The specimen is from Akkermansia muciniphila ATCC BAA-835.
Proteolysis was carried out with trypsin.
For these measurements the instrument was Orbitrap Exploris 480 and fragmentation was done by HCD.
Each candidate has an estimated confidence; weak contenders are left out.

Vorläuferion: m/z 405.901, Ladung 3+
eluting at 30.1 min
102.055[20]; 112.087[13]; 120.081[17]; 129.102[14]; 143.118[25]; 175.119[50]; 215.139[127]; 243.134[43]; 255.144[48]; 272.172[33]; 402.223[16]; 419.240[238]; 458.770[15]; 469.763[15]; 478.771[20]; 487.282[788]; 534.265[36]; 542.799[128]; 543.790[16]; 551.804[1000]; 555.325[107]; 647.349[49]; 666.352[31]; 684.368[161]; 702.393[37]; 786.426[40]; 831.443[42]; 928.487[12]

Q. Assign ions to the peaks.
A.
immonium E	102.06
immonium R-17	112.09
immonium F	120.08
y1	175.12
a2	215.14
b2	243.13
y2-17	255.14
y2	272.17
y3	419.24
y7^2	458.77
y8-17^2	478.77
y8^2	487.28
y4	534.27
y9-18^2	542.80
y9^2	551.80
y5	647.35
y6-17	786.43

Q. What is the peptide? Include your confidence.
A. IEGIRLDFPR (prob. 99%)

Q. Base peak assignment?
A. m/z 551.804 represents y9^2, namely the last 9 residues (EGIRLDFPR), charge 2+.

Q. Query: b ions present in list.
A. b2.

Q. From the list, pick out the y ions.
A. y1, y2, y3, y4, y5, y7, y8 and y9.